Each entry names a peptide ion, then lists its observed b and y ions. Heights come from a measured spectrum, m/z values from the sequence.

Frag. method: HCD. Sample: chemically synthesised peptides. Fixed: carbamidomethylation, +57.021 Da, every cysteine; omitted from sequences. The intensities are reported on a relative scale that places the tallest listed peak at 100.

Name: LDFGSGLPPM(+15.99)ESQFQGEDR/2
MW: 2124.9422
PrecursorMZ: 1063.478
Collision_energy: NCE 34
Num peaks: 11
175.1190 89 y1+
229.1183 14 b2+
290.1459 22 y2+
476.2100 33 y4+
577.2617 30 b6+
670.2828 20 y11++
718.8091 100 y12++
751.3369 20 y6+
966.4276 29 y8+
1095.4701 18 y9+
1436.6111 79 y12+

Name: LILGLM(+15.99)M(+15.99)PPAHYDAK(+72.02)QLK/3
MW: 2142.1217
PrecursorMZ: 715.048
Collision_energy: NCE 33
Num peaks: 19
147.1128 28 y1+
227.1754 100 b2+
260.1969 19 y2+
388.2554 10 y3+
397.2809 6 b4+
588.3715 9 y4+
621.8275 15 y10++
659.4086 24 y5+
670.3539 98 y11++
743.8716 20 y12++
774.4356 10 y6+
817.3893 14 y13++
873.9313 6 y14++
902.4420 30 y15++
937.4989 21 y7+
958.9841 14 y16++
1074.5579 18 y8+
1242.6477 29 y10+
1339.7004 76 y11+

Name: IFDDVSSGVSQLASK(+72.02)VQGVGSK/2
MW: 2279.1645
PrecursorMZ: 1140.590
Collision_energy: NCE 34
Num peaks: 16
147.1128 47 y1+
234.1448 19 y2+
261.1598 48 b2+
291.1663 81 y3+
376.1867 23 b3+
390.2347 36 y4+
447.2562 100 y5+
491.2137 63 b4+
575.3148 71 y6+
674.3832 80 y7+
874.4993 29 y8+
961.5313 57 y9+
1032.5684 81 y10+
1145.6525 27 y11+
1360.7430 60 y13+
1690.8970 28 y17+

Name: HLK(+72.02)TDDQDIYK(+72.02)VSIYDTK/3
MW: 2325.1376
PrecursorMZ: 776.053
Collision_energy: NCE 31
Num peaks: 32
147.1128 20 y1+
248.1605 91 y2+
251.1503 12 b2+
334.1741 2 b5++
363.1874 22 y3+
391.6876 15 b6++
413.2213 7 y7++
451.2664 35 b3+
455.7169 3 b7++
513.2303 8 b8++
526.2507 53 y4+
552.3140 13 b4+
569.7724 6 b9++
594.8110 15 y9++
639.3348 29 y5+
651.3041 3 b10++
667.3409 31 b5+
726.3668 60 y6+
751.3621 6 b11++
772.8958 3 y12++
782.3679 18 b6+
825.4352 69 y7+
844.4123 1 b13++
910.4265 1 b7+
938.4465 23 y15++
1025.4534 100 b8+
1025.5514 33 y8+
1138.5375 38 b9+
1188.6146 34 y9+
1301.6008 42 b10+
1501.7169 1 b11+
1600.7853 1 b12+

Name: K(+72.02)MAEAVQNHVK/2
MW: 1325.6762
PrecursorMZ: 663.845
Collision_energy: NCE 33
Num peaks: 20
147.1128 6 y1+
246.1812 5 y2+
332.1638 34 b2+
383.2401 14 y3+
403.2010 43 b3+
462.7485 1 y8++
497.2831 15 y4+
532.2435 7 b4+
541.2584 3 b9++
563.7873 2 y10++
603.2807 5 b5+
625.3416 16 y5+
702.3491 2 b6+
724.4100 23 y6+
795.4471 33 y7+
924.4897 33 y8+
995.5269 100 y9+
1081.5095 2 b9+
1126.5674 28 y10+
1180.5779 2 b10+

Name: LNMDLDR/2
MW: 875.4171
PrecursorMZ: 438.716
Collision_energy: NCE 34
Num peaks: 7
175.1190 100 y1+
228.1343 27 b2+
290.1459 10 y2+
403.2299 78 y3+
518.2569 49 y4+
649.2974 62 y5+
763.3403 65 y6+

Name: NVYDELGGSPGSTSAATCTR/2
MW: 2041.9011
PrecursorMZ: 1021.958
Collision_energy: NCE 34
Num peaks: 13
175.1190 12 y1+
214.1186 19 b2+
436.1973 10 y3+
608.2820 9 y5+
766.3512 11 y7+
791.3570 7 b7+
867.3989 9 y8+
1011.4524 7 y10+
1108.5051 100 y11+
1195.5372 15 y12+
1252.5586 30 y13+
1309.5801 70 y14+
1422.6642 16 y15+

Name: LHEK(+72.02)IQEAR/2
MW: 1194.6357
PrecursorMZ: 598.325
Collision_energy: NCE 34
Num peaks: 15
175.1190 10 y1+
246.1561 18 y2+
251.1503 55 b2+
375.1987 4 y3+
380.1928 14 b3+
503.2572 11 y4+
541.7831 66 y8++
580.3090 8 b4+
616.3413 14 y5+
693.3930 3 b5+
816.4574 35 y6+
821.4516 1 b6+
945.5000 100 y7+
950.4942 3 b7+
1082.5588 2 y8+

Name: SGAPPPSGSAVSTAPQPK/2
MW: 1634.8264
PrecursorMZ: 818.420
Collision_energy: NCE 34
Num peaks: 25
145.0608 6 b2+
147.1128 7 y1+
216.0979 7 b3+
244.1656 43 y2+
313.1506 9 b4+
372.2242 2 y3+
410.2034 5 b5+
469.2769 24 y4+
540.3140 5 y5+
594.2882 3 b7+
613.8224 14 y13++
641.3617 3 y6+
662.3488 100 y14++
710.8752 83 y15++
728.3937 12 y7+
738.3417 1 b9+
827.4622 6 y8+
898.4993 4 y9+
908.4472 1 b11+
985.5313 4 y10+
1042.5527 9 y11+
1129.5848 10 y12+
1226.6376 44 y13+
1323.6903 41 y14+
1420.7430 3 y15+

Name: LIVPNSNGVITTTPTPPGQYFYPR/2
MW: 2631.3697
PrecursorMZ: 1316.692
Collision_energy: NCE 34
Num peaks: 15
175.1190 13 y1+
227.1754 18 b2+
272.1717 16 y2+
435.2350 9 y3+
745.3668 9 y5+
873.4254 5 y6+
894.5043 4 b9+
1027.4996 4 y8+
1124.5524 68 y9+
1322.6528 100 y11+
1423.7004 24 y12+
1524.7482 23 y13+
1625.7958 37 y14+
1738.8799 24 y15+
1894.9697 9 y17+